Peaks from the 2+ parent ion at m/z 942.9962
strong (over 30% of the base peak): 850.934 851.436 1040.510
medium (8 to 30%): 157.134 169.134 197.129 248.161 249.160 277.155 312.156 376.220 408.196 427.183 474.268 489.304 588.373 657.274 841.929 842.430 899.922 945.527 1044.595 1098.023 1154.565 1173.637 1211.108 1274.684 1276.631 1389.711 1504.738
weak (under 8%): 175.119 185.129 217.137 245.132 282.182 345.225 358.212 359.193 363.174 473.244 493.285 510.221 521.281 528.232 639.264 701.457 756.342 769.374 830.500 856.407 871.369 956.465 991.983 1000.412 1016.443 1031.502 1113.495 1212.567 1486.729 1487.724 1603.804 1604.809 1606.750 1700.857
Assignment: ALPVDDTEVDELVLQTK
Confidence: very strong, 99%
Mods: none; Molecular formula: C82H137N19O31; Monoisotopic mass: 1883.9728 Da; Cleavages seen: 14 of 16; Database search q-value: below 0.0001; Precursor neutral mass: 1883.978 Da; Order not fixed by the main ion series: A1-L2, T16-K17
Peaks accounted for: 851.436: y15++ M+1; 850.934: y15++; 1504.738: y13; 489.304: y4; 427.183: int. PVDD; 312.156: int. PVD; 945.527: y8; 1044.595: y9; 842.430: y15-H2O++ M+1; 248.161: y2; 1173.637: y10; 1274.684: y11; 376.220: y3; 588.373: y5; 657.274: int. PVDDTE; 1389.711: y12; 841.929: y15-H2O++; 157.134: a2; 830.500: y7; 282.182: b3; 1604.809: y14 M+1; 1700.857: y15; 358.212: y3-H2O; 528.232: int. PVDDT; 1603.804: y14; 701.457: y6; 359.193: y3-NH3; 185.129: b2; 1487.724: y13-NH3; 1486.729: y13-H2O
Probably mixed in: YIMILDPAISSSGPAGSYRPYDEGLR, charge 3, m/z 943.47; its peaks: 175.119: y1; 277.155: b2; 345.225: y3; 408.196: b3; 474.268: y4; 521.281: b4

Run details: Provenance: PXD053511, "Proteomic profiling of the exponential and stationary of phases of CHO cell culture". The sample derives from Cricetulus griseus. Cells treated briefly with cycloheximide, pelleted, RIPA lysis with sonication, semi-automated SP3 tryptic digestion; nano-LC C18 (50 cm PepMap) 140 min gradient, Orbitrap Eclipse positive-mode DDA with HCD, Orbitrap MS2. Recorded for this sample: strain: CHO-K1GS (non-antibody producing); material: cell pellet; medium: CD FortiCHO with 4 mM L-glutamine; treatment: cycloheximide before harvest; dose: 100 µg/ml for 5 min; time: 96 h (exponential phase). The enzyme used for digestion was trypsin. The measurements used Orbitrap Eclipse as the mass spectrometer and HCD for fragmentation.